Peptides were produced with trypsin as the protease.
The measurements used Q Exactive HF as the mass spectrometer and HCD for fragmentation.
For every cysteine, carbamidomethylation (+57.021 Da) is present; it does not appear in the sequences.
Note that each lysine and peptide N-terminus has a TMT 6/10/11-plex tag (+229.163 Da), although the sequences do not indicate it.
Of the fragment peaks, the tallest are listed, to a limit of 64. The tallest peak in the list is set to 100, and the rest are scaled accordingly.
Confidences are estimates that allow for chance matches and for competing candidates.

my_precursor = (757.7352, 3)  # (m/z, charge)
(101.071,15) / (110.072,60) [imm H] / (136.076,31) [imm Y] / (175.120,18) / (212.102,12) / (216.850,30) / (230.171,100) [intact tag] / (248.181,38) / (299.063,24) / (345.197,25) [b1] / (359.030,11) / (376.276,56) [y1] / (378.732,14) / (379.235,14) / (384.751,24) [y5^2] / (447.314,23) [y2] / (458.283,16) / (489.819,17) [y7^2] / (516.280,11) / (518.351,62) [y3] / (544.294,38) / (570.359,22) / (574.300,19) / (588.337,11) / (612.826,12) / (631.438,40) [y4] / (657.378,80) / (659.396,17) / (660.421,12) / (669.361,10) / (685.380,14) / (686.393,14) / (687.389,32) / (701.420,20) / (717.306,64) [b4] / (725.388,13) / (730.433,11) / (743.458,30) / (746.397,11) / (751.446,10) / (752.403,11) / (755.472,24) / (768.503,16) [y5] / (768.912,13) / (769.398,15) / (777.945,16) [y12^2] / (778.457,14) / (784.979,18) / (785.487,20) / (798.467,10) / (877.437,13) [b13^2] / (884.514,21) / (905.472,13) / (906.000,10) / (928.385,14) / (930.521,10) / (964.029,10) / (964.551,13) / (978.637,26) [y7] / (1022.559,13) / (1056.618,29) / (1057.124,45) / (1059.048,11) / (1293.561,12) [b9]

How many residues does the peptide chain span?
16 amino acid residues.

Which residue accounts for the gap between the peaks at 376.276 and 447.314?
The distance between the peaks is 71.038, which fits the residue mass of alanine (A), 71.037.

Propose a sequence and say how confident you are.
DPCDPNYTTPLHLAAK (0.99)

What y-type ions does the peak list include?
y1, y2, y3, y4, y5, y7 and y12.